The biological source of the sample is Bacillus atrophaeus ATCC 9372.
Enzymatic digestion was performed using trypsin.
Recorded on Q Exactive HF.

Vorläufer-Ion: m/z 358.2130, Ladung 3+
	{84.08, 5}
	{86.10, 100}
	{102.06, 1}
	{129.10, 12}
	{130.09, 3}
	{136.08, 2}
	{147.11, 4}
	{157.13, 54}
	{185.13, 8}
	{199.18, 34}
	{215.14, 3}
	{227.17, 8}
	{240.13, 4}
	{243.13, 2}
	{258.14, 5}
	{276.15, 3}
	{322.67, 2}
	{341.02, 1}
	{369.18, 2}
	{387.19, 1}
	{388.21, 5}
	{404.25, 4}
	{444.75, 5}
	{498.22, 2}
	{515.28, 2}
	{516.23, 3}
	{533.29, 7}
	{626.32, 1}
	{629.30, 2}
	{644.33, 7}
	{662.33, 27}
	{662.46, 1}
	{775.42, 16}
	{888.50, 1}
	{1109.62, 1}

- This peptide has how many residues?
  It has 9 residues.

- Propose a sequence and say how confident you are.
  1. AILLEEKEK - 0.99

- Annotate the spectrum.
  86.10 L/I immonium | 157.13 a2 | 199.18 int(IL-28) | 662.33 y5 | 775.42 y6 | 129.10 y1-18 | 227.17 int(IL) | 185.13 b2 | 644.33 y5-18 | 533.29 y4 | 444.75 y7^2 | 84.08 K-17 immonium | 258.14 y2-18 | 388.21 y6^2 | 404.25 y3 | 147.11 y1 | 516.23 int(EEKE) | 276.15 y2 | 130.09 y1-17 | 215.14 int(LE-28) | 243.13 int(LE) | 322.67 y5-18^2 | 515.28 y4-18 | 369.18 int(EEK-18) | 387.19 int(EEK) | 888.50 y7 | 102.06 E immonium

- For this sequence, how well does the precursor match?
  m/z (calc) = 358.2131; error = -0.4 ppm.

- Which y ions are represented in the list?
  y1, y2, y3, y4, y5, y6 and y7.

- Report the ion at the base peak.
  The ion observed at m/z 86.10 is L/I immonium. It represents the immonium ion of leucine or isoleucine.

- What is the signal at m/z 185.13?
  m/z 185.13: b2, the first 2 residues (AI), charge 1+.